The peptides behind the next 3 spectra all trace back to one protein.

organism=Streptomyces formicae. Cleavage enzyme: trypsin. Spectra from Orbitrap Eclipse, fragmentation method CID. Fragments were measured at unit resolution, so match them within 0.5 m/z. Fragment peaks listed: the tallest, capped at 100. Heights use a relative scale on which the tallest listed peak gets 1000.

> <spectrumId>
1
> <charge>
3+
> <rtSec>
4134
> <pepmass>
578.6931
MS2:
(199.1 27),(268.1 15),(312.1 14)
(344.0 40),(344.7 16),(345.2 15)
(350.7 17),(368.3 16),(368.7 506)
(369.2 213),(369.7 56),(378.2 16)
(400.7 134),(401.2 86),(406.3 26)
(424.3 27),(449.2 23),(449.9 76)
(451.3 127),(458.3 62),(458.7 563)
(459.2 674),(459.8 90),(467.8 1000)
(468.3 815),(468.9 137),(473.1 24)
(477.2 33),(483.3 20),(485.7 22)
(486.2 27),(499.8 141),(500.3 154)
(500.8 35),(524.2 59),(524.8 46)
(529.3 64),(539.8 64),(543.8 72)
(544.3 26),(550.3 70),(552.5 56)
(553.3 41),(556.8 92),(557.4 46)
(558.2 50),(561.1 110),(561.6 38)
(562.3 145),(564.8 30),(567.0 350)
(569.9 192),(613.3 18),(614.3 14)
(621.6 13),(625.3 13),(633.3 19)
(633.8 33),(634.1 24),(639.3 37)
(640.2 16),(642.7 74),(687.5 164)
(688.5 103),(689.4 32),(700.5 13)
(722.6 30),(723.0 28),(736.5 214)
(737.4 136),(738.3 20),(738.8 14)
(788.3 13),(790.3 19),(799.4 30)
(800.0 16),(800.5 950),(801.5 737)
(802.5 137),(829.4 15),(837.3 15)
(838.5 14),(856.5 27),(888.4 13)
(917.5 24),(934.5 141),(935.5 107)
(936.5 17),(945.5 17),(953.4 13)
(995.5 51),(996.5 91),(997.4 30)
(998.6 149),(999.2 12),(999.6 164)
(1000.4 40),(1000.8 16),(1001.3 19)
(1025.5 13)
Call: [TMTpro]-TPAILPTPSTK[TMTpro] (prob. 0.99)
Annotated peaks:
  451.3 y1
  552.5 y2
  736.5 y4
  368.7 y4++
  934.5 y6
  467.8 y6++
  524.2 y7++
  406.3 b1
  687.5 b4
  800.5 b5
  400.7 b5++
  998.6 b7
  499.8 b7++
  917.5 y6-NH3
  458.7 y6-H2O++
  935.5 y6 isotope

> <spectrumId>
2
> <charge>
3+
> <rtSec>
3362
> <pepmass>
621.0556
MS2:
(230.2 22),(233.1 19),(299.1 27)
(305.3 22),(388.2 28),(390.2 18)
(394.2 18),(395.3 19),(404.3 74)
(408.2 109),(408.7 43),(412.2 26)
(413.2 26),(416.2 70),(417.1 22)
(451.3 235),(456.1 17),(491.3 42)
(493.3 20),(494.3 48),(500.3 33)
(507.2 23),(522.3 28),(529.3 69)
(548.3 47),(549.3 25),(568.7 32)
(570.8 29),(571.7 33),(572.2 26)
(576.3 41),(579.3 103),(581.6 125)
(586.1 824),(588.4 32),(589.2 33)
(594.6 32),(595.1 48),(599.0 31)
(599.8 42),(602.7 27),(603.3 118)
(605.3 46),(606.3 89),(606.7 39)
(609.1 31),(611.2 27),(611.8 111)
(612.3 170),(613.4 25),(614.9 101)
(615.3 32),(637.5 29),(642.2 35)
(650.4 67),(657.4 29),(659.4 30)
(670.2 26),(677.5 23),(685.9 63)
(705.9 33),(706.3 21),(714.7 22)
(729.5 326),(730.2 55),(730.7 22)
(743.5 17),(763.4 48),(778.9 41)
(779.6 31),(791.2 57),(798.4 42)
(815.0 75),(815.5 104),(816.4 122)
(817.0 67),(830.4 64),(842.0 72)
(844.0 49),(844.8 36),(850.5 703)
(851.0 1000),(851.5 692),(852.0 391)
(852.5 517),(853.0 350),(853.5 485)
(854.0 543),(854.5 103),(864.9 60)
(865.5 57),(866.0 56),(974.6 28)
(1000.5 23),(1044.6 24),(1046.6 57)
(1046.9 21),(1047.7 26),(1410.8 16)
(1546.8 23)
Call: [TMTpro]-VSPARPVSLAGAK[TMTpro] (prob. 0.99)
Annotated peaks:
  451.3 y1
  579.3 y3
  650.4 y4
  850.5 y6
  1046.6 y8
  637.5 y10++
  685.9 y11++
  729.5 y12++
  404.3 b1
  491.3 b2
  588.4 b3
  659.4 b4
  815.5 b5
  408.2 b5++
  606.3 b9++
  1410.8 b12
  705.9 b12++
  798.4 b5-NH3

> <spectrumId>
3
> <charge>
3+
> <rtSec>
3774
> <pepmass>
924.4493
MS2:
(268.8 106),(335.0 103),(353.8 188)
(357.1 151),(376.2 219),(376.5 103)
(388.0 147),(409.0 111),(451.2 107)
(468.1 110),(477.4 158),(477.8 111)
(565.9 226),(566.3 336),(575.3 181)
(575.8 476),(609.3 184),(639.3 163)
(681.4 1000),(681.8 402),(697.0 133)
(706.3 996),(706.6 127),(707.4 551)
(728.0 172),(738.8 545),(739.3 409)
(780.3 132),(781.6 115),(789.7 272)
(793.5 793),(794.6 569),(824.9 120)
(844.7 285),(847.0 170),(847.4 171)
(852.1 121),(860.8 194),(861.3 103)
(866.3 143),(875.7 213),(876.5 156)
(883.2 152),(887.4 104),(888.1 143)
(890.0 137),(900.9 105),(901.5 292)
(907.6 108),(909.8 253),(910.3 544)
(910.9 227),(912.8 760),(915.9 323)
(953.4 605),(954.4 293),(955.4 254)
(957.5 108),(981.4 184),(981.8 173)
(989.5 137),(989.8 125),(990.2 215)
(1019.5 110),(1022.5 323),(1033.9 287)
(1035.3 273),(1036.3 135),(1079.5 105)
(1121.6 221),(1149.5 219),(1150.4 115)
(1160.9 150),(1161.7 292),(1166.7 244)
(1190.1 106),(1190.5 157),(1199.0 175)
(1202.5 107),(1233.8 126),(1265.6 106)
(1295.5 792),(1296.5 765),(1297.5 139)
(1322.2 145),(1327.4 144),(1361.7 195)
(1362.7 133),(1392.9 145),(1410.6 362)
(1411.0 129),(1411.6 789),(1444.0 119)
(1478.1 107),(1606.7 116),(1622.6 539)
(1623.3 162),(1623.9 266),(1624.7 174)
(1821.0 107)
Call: [TMTpro]-APATDDFGSEDPDPVC[Carbamidomethyl]SPGTK[TMTpro] (prob. 0.99)
Annotated peaks:
  451.2 y1
  609.3 y3
  706.3 y4
  353.8 y4++
  793.5 y5
  953.4 y6
  1149.5 y8
  575.8 y8++
  1361.7 y10
  681.4 y10++
  738.8 y11++
  847.0 y13++
  1199.0 y20++
  376.2 b1
  1022.5 b7
  1079.5 b8
  1295.5 b10
  1410.6 b11
  1622.6 b13
  860.8 b14++
  910.3 b15++
  989.8 b16++
  1033.9 b17++
  1160.9 b20++
  639.3 b10-H2O++
  900.9 b15-H2O++
  954.4 y6 isotope
  1150.4 y8 isotope
  1296.5 b10 isotope
  1362.7 y10 isotope

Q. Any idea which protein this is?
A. Putative secreted protein (KY5_0310c, A0A291Q1F6).

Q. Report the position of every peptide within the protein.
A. APATDDFGSEDPDPVCSPGTK (426-446), TPAILPTPSTK (505-515), VSPARPVSLAGAK (572-584).

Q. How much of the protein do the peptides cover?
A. Covered: 45 of 930 residues = 5%.